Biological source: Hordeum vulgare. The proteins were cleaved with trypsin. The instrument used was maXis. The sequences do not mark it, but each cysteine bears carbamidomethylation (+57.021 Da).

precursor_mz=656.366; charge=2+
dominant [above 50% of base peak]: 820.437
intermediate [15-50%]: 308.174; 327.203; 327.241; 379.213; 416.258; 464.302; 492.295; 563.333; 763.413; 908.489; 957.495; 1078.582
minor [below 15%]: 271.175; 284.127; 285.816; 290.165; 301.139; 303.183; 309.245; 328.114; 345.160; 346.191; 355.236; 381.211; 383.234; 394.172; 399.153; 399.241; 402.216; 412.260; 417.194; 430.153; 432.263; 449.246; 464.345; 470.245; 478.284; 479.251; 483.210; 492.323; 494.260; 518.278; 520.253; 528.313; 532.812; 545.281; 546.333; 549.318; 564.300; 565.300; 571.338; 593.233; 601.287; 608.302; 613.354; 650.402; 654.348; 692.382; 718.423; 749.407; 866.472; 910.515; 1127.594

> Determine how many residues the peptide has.
Length: 12 residues.

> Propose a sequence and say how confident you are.
AIGLHGAEFLQR (99%)

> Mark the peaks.
  303.183 y2
  308.174 internal GLH
  327.241 a4
  355.236 b4
  379.213 internal LHGA
  399.241 y3-NH3
  416.258 y3
  464.302 a5
  470.245 y8-H2O++
  479.251 y8++
  492.295 b5
  549.318 b6
  563.333 y4
  564.300 y10++
  692.382 y5
  749.407 b8
  763.413 y6
  820.437 y7
  957.495 y8
  1127.594 y10

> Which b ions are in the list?
b4, b5, b6 and b8.

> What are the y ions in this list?
y2, y3, y4, y5, y6, y7, y8 and y10.

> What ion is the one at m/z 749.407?
m/z 749.407 is labelled b8, which refers to the first 8 residues (AIGLHGAE), charge 1+.

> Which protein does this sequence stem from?
Methylthioribose-1-phosphate isomerase (IDI2, Q9AYT7), residues 145 to 156.